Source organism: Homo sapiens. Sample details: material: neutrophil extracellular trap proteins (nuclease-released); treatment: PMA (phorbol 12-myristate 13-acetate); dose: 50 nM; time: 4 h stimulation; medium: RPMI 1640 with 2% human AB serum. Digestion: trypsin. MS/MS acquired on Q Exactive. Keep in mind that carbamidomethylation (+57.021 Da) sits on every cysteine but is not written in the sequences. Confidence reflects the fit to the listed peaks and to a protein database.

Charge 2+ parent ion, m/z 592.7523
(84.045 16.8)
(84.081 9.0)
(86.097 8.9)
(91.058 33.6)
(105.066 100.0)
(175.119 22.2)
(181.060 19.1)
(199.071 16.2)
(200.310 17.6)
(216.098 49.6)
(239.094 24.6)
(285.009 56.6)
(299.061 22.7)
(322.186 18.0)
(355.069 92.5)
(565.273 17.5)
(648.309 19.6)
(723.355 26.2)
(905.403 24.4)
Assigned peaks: 84.045 [immonium E-H2O], 175.119 [y_1], 199.071 [b_2-NH3], 216.098 [b_2], 322.186 [y_2], 565.273 [y_4], 648.309 [y_5-CH4SO]
Sequence: SQEQM[+15.9949]NEFR, probability 99%
Modified residues: oxidation on M5; Molecular formula: C47H73N15O19S; Theoretical neutral mass: 1183.4928 Da; Mass error: -2.3 ppm; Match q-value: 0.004; Species: Homo sapiens; Stretches of unproven order: S1-Q2, E3-M5, N6-E7